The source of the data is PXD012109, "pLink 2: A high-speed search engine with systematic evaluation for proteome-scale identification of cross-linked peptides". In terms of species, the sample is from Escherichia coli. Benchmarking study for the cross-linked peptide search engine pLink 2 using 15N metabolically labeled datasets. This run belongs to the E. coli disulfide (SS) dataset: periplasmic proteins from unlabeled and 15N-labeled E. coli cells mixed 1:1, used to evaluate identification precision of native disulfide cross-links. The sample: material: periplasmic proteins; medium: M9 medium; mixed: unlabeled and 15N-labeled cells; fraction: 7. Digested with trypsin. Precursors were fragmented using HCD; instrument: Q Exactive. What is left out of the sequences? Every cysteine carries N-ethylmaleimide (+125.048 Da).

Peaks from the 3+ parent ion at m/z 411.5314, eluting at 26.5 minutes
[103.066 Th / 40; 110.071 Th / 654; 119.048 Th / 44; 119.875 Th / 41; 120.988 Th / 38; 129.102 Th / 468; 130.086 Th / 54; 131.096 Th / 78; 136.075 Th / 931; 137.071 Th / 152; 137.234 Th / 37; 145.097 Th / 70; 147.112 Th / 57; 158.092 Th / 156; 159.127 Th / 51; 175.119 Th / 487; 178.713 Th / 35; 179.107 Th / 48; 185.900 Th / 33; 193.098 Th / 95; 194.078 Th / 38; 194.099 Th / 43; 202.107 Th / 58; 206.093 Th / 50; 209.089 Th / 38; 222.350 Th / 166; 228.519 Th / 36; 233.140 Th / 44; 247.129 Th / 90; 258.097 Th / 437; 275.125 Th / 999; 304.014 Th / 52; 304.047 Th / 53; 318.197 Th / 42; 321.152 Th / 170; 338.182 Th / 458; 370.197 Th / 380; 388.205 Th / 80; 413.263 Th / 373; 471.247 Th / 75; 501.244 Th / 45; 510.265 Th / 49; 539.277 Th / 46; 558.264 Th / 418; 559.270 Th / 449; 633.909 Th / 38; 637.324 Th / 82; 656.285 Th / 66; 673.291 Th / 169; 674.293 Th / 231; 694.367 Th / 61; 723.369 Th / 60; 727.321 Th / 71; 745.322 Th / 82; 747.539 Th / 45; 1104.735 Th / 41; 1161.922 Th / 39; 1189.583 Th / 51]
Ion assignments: 175.12 -> y1+, 338.18 -> y2+, 501.24 -> y3+, 558.26 -> y4+, 673.29 -> y5+, 275.13 -> b2+, 388.21 -> b3+, 158.09 -> y1-NH3+, 321.15 -> y2-NH3+, 370.20 -> b3-H2O+, 471.25 -> b4-H2O+, 247.13 -> a2+, 110.07 -> H immonium, 136.08 -> Y immonium
Candidate sequences:
1. HHITADGYYR: almost certain, 99%
Mods: none
Molecular formula: C55H77N17O16
Calculated monoisotopic mass: 1231.5734 Da
Share of listed intensity explained: 55%
Bonds covered: 7 of 9
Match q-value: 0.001
Protein: Large ribosomal subunit protein bL32 (rpmF, P0A7N5)
Species: Escherichia coli
Neutral mass: 1231.572 Da
Stretches of unproven order: T4-A5